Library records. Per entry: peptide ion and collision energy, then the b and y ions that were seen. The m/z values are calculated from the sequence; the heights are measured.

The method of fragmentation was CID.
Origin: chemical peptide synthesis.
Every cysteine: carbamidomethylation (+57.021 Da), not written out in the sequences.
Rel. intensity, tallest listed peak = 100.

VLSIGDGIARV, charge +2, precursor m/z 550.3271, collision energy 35
(213.160, 27) (b2+);
(258.169, 1) (y5++);
(274.187, 11) (y2+);
(300.192, 14) (b3+);
(344.193, 1) (y7++);
(345.224, 23) (y3+);
(400.735, 1) (y8++);
(413.276, 7) (b4+);
(444.251, 24) (y9++);
(458.309, 5) (y4+);
(470.297, 5) (b5+);
(491.788, 89) (b10++);
(500.793, 8) (y10++);
(515.330, 15) (y5+);
(585.324, 7) (b6+);
(630.357, 16) (y6+);
(642.346, 1) (b7+);
(687.378, 74) (y7+);
(755.430, 5) (b8+);
(800.462, 18) (y8+);
(826.467, 4) (b9+);
(887.495, 100) (y9+);
(982.568, 2) (b10+);
(1000.579, 2) (y10+)

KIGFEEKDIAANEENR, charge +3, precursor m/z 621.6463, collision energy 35
(175.119, 1) (y1+);
(242.186, 2) (b2+);
(274.127, 1) (y4++);
(288.163, 1) (b5++);
(289.162, 12) (y2+);
(299.208, 1) (b3+);
(331.149, 1) (y5++);
(366.667, 1) (y6++);
(402.186, 2) (y7++);
(416.732, 1) (b7++);
(418.204, 13) (y3+);
(446.276, 4) (b4+);
(458.728, 2) (y8++);
(530.787, 14) (b9++);
(547.247, 18) (y4+);
(566.306, 11) (b10++);
(575.319, 7) (b5+);
(580.289, 6) (y10++);
(601.824, 16) (b11++);
(644.810, 9) (y11++);
(658.846, 3) (b12++);
(661.290, 38) (y5+);
(704.361, 9) (b6+);
(709.331, 6) (y12++);
(723.367, 6) (b13++);
(732.327, 51) (y6+);
(782.866, 3) (y13++);
(787.888, 9) (b14++);
(803.364, 53) (y7+);
(811.376, 100) (y14++);
(832.456, 9) (b7+);
(844.910, 1) (b15++);
(867.918, 97) (y15++);
(916.448, 10) (y8+);
(947.483, 5) (b8+);
(1031.475, 9) (y9+);
(1060.567, 2) (b9+);
(1131.604, 1) (b10+);
(1159.570, 1) (y10+);
(1202.642, 1) (b11+);
(1288.613, 1) (y11+);
(1316.684, 1) (b12+);
(1417.655, 1) (y12+);
(1445.727, 1) (b13+);
(1564.724, 1) (y13+);
(1621.745, 1) (y14+)

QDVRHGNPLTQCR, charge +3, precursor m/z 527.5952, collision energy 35
(175.119, 2) (y1+);
(232.108, 1) (y3++);
(244.093, 5) (b2+);
(282.632, 2) (y4++);
(318.664, 2) (b5++);
(335.150, 5) (y2+);
(339.174, 1) (y5++);
(343.161, 2) (b3+);
(347.175, 4) (b6++);
(387.700, 71) (y6++);
(404.196, 56) (b7++);
(444.721, 24) (y7++);
(452.723, 15) (b8++);
(463.208, 18) (y3+);
(473.232, 4) (y8++);
(499.262, 4) (b4+);
(509.265, 56) (b9++);
(541.762, 9) (y9++);
(559.789, 5) (b10++);
(564.256, 100) (y4+);
(619.812, 15) (y10++);
(623.818, 3) (b11++);
(636.321, 8) (b5+);
(669.346, 52) (y11++);
(677.340, 30) (y5+);
(693.343, 4) (b6+);
(703.833, 2) (b12++);
(726.860, 14) (y12++);
(774.393, 63) (y6+);
(807.386, 27) (b7+);
(888.436, 3) (y7+);
(904.438, 1) (b8+);
(945.457, 2) (y8+);
(1017.522, 1) (b9+);
(1118.570, 1) (b10+)

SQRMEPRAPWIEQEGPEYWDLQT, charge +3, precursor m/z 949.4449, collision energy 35
(361.208, 1) (y3+);
(372.199, 1) (b3+);
(443.222, 2) (b7++);
(476.235, 2) (y4+);
(478.740, 4) (b8++);
(503.239, 1) (b4+);
(527.267, 1) (b9++);
(620.306, 13) (b10++);
(632.282, 9) (b5+);
(662.314, 7) (y5+);
(676.848, 29) (b11++);
(729.335, 3) (b6+);
(741.370, 27) (b12++);
(805.399, 26) (b13++);
(825.378, 3) (y6+);
(869.920, 56) (b14++);
(898.431, 26) (b15++);
(954.420, 1) (y7+);
(956.473, 1) (b8+);
(1011.479, 38) (b17++);
(1051.473, 5) (y8+);
(1053.526, 1) (b9+);
(1059.500, 1) (y17++);
(1093.010, 62) (b18++);
(1108.026, 3) (y18++);
(1108.495, 20) (y9+);
(1172.548, 2) (y19++);
(1186.050, 57) (b19++);
(1237.537, 4) (y10+);
(1239.605, 1) (b10+);
(1243.563, 67) (b20++);
(1300.105, 100) (b21++);
(1316.118, 1) (y21++);
(1352.689, 1) (b11+);
(1364.135, 8) (b22++);
(1365.596, 8) (y11+);
(1380.148, 1) (y22++);
(1481.732, 1) (b12+);
(1494.638, 3) (y12+);
(1607.722, 1) (y13+);
(1609.790, 1) (b13+);
(1738.833, 1) (b14+);
(1793.802, 1) (y14+);
(1795.854, 1) (b15+);
(1890.854, 1) (y15+);
(1892.907, 1) (b16+);
(1961.892, 1) (y16+)

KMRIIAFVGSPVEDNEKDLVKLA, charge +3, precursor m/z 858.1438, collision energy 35
(260.143, 1) (b2+);
(265.168, 1) (b4++);
(272.197, 1) (y5++);
(321.710, 1) (b5++);
(331.234, 5) (y3+);
(357.228, 1) (b6++);
(430.302, 2) (y4+);
(430.762, 2) (b7++);
(458.279, 1) (y8++);
(480.297, 3) (b8++);
(508.807, 1) (b9++);
(515.301, 2) (y9++);
(529.328, 1) (b4+);
(543.386, 4) (y5+);
(552.323, 7) (b10++);
(572.814, 1) (y10++);
(600.850, 2) (b11++);
(637.335, 2) (y11++);
(642.412, 3) (b5+);
(650.384, 5) (b12++);
(658.413, 2) (y6+);
(713.449, 4) (b6+);
(714.905, 8) (b13++);
(735.396, 9) (y13++);
(772.419, 6) (b14++);
(778.912, 2) (y14++);
(786.508, 5) (y7+);
(807.423, 3) (y15++);
(860.518, 2) (b7+);
(893.961, 6) (b16++);
(915.551, 2) (y8+);
(930.491, 1) (y17++);
(958.009, 7) (b17++);
(959.586, 9) (b8+);
(966.010, 1) (y18++);
(1015.522, 13) (b18++);
(1016.607, 7) (b9+);
(1022.552, 1) (y19++);
(1029.594, 3) (y9+);
(1072.064, 21) (b19++);
(1079.094, 1) (y20++);
(1103.639, 13) (b10+);
(1121.599, 100) (b20++);
(1144.621, 4) (y10+);
(1185.646, 20) (b21++);
(1200.692, 1) (b11+);
(1222.665, 1) (y22++);
(1273.663, 3) (y11+);
(1299.761, 2) (b12+);
(1372.732, 1) (y12+);
(1428.803, 2) (b13+);
(1469.785, 3) (y13+);
(1543.830, 1) (b14+);
(1556.817, 1) (y14+);
(1613.838, 1) (y15+);
(1657.873, 1) (b15+);
(1712.906, 1) (y16+);
(1786.916, 1) (b16+);
(1859.975, 1) (y17+);
(1915.011, 1) (b17+)

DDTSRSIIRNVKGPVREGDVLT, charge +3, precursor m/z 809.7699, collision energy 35
(231.061, 1) (b2+);
(233.150, 1) (y2+);
(288.125, 1) (b5++);
(332.109, 1) (b3+);
(332.218, 1) (y3+);
(388.183, 1) (b7++);
(395.209, 1) (y7++);
(419.141, 3) (b4+);
(447.245, 1) (y4+);
(493.269, 1) (y9++);
(504.266, 1) (y5+);
(522.775, 14) (b9++);
(575.242, 8) (b5+);
(579.797, 11) (b10++);
(629.331, 10) (b11++);
(633.309, 7) (y6+);
(635.362, 5) (y12++);
(662.274, 6) (b6+);
(692.383, 7) (y13++);
(721.889, 15) (b13++);
(770.416, 76) (b14++);
(770.434, 76) (y14++);
(775.358, 11) (b7+);
(789.410, 100) (y7+);
(819.950, 4) (b15++);
(826.976, 4) (y15++);
(883.518, 6) (y16++);
(888.442, 8) (b8+);
(888.479, 8) (y8+);
(898.000, 4) (b16++);
(927.034, 23) (y17++);
(962.522, 4) (b17++);
(985.531, 13) (y9+);
(1005.084, 3) (y18++);
(1042.553, 25) (y10+);
(1044.543, 4) (b9+);
(1048.546, 3) (b19++);
(1048.600, 3) (y19++);
(1154.622, 4) (b21++);
(1156.638, 2) (y21++);
(1158.586, 4) (b10+);
(1170.648, 9) (y11+);
(1257.655, 11) (b11+);
(1269.716, 5) (y12+);
(1383.759, 7) (y13+);
(1385.750, 3) (b12+)

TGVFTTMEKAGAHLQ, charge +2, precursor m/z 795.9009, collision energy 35
(258.145, 7) (b3+);
(260.160, 5) (y2+);
(397.219, 12) (y3+);
(405.213, 4) (b4+);
(427.230, 2) (y8++);
(468.257, 4) (y4+);
(492.750, 2) (y9++);
(498.247, 1) (b9++);
(506.261, 5) (b5+);
(525.278, 16) (y5+);
(543.274, 5) (y10++);
(562.276, 2) (b11++);
(593.798, 9) (y11++);
(596.315, 24) (y6+);
(607.309, 4) (b6+);
(666.324, 56) (b13++);
(667.332, 63) (y12++);
(716.866, 10) (y13++);
(722.866, 100) (b14++);
(724.410, 36) (y7+);
(738.349, 8) (b7+);
(853.453, 36) (y8+);
(867.392, 9) (b8+);
(984.493, 37) (y9+);
(995.487, 8) (b9+);
(1066.524, 17) (b10+);
(1085.541, 42) (y10+);
(1123.545, 8) (b11+);
(1186.589, 30) (y11+);
(1194.582, 15) (b12+);
(1331.641, 13) (b13+);
(1333.657, 8) (y12+);
(1432.725, 1) (y13+);
(1444.725, 9) (b14+)

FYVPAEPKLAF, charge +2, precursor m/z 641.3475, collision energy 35
(237.123, 1) (y2+);
(311.139, 47) (b2+);
(350.207, 1) (y3+);
(388.221, 1) (y7++);
(410.207, 29) (b3+);
(436.747, 15) (y8++);
(478.302, 1) (y4+);
(486.282, 19) (y9++);
(507.260, 1) (b4+);
(523.289, 1) (b9++);
(558.808, 9) (b10++);
(567.813, 1) (y10++);
(575.355, 7) (y5+);
(578.297, 1) (b5+);
(704.398, 2) (y6+);
(707.340, 7) (b6+);
(775.435, 2) (y7+);
(804.393, 1) (b7+);
(872.488, 100) (y8+);
(932.488, 1) (b8+);
(971.556, 8) (y9+);
(1045.572, 1) (b9+);
(1116.609, 3) (b10+);
(1134.619, 1) (y10+)

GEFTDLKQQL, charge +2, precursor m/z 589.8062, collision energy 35
(187.071, 5) (b2+);
(260.160, 9) (y2+);
(315.203, 1) (y5++);
(334.140, 11) (b3+);
(388.219, 8) (y3+);
(396.200, 1) (b7++);
(423.240, 2) (y7++);
(435.187, 14) (b4+);
(460.230, 7) (b8++);
(496.774, 53) (y8++);
(516.314, 51) (y4+);
(524.259, 100) (b9++);
(550.214, 16) (b5+);
(561.295, 3) (y9++);
(629.398, 28) (y5+);
(663.298, 41) (b6+);
(744.425, 31) (y6+);
(791.393, 10) (b7+);
(845.473, 26) (y7+);
(919.452, 40) (b8+);
(992.541, 9) (y8+);
(1047.510, 9) (b9+)

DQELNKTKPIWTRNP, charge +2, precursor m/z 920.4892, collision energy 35
(373.135, 4) (b3+);
(386.215, 2) (y3+);
(415.206, 1) (b7++);
(442.243, 1) (y7++);
(479.254, 1) (b8++);
(486.219, 3) (b4+);
(487.262, 6) (y4+);
(506.290, 1) (y8++);
(556.814, 1) (y9++);
(584.322, 1) (b10++);
(600.262, 2) (b5+);
(620.862, 2) (y10++);
(673.342, 9) (y5+);
(677.362, 2) (b11++);
(728.357, 2) (b6+);
(734.425, 15) (y12++);
(786.426, 5) (y6+);
(798.946, 6) (y13++);
(805.936, 14) (b13++);
(829.405, 13) (b7+);
(862.958, 100) (b14++);
(862.976, 100) (y14++);
(883.478, 52) (y7+);
(957.500, 10) (b8+);
(1011.573, 14) (y8+);
(1054.553, 1) (b9+);
(1112.621, 20) (y9+);
(1167.637, 4) (b10+);
(1240.716, 7) (y10+);
(1353.716, 2) (b11+);
(1354.759, 5) (y11+);
(1454.764, 2) (b12+);
(1467.843, 1) (y12+);
(1596.886, 1) (y13+);
(1610.865, 1) (b13+)

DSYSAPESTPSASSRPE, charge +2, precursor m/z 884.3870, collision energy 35
(366.130, 1) (b3+);
(401.214, 2) (y3+);
(453.162, 2) (b4+);
(488.246, 17) (y4+);
(524.199, 12) (b5+);
(574.265, 1) (y11++);
(575.278, 13) (y5+);
(621.251, 1) (b6+);
(622.791, 17) (y12++);
(646.315, 4) (y6+);
(658.310, 10) (y13++);
(701.826, 6) (y14++);
(733.348, 2) (y7+);
(750.294, 3) (b7+);
(762.334, 1) (b15++);
(783.358, 7) (y15++);
(810.860, 2) (b16++);
(826.874, 2) (y16++);
(830.400, 59) (y8+);
(837.326, 5) (b8+);
(931.448, 14) (y9+);
(938.374, 18) (b9+);
(1018.480, 9) (y10+);
(1035.427, 1) (b10+);
(1122.459, 2) (b11+);
(1147.523, 2) (y11+);
(1193.496, 7) (b12+);
(1244.575, 100) (y12+);
(1280.528, 3) (b13+);
(1315.612, 6) (y13+);
(1367.560, 2) (b14+);
(1402.645, 3) (y14+);
(1523.661, 9) (b15+);
(1565.708, 1) (y15+)

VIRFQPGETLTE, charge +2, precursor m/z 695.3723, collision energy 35
(213.160, 1) (b2+);
(249.108, 16) (y2+);
(362.192, 3) (y3+);
(369.261, 5) (b3+);
(371.224, 1) (b6++);
(399.735, 1) (b7++);
(463.240, 7) (y4+);
(464.256, 2) (b8++);
(514.780, 10) (b9++);
(516.329, 5) (b4+);
(571.322, 16) (b10++);
(589.296, 1) (y10++);
(592.282, 1) (y5+);
(621.846, 49) (b11++);
(644.388, 100) (b5+);
(649.304, 2) (y6+);
(741.441, 2) (b6+);
(746.357, 84) (y7+);
(798.462, 3) (b7+);
(874.415, 2) (y8+);
(927.505, 27) (b8+);
(1021.484, 4) (y9+);
(1028.552, 11) (b9+);
(1141.636, 30) (b10+);
(1177.585, 3) (y10+);
(1242.684, 2) (b11+)

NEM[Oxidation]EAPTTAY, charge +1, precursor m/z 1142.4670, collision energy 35
(354.166, 1) (y3+);
(391.128, 3) (b3+);
(455.214, 1) (y4+);
(520.171, 2) (b4+);
(552.266, 88) (y5+);
(591.208, 24) (b5+);
(623.304, 14) (y6+);
(688.261, 2) (b6+);
(752.346, 3) (y7+);
(789.308, 8) (b7+);
(890.356, 37) (b8+);
(899.382, 10) (y8+);
(961.393, 100) (b9+);
(1028.424, 2) (y9+)

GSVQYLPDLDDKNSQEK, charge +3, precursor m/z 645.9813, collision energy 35
(244.129, 4) (b3+);
(246.127, 1) (y4++);
(276.155, 1) (y2+);
(303.148, 1) (y5++);
(367.196, 1) (y6++);
(372.188, 5) (b4+);
(404.214, 1) (y3+);
(424.709, 3) (y7++);
(482.223, 2) (y8++);
(491.246, 2) (y4+);
(535.251, 7) (b5+);
(538.765, 10) (y9++);
(596.278, 2) (y10++);
(605.289, 3) (y5+);
(644.804, 1) (y11++);
(666.328, 1) (b12++);
(701.346, 39) (y12++);
(723.349, 1) (b13++);
(733.384, 2) (y6+);
(745.388, 1) (b7+);
(782.878, 100) (y13++);
(830.894, 2) (b15++);
(846.907, 54) (y14++);
(848.411, 22) (y7+);
(860.415, 6) (b8+);
(895.416, 1) (b16++);
(896.442, 5) (y15++);
(963.438, 1) (y8+);
(973.499, 1) (b9+);
(1076.522, 1) (y9+);
(1088.526, 1) (b10+);
(1191.549, 1) (y10+);
(1203.553, 1) (b11+);
(1288.602, 1) (y11+)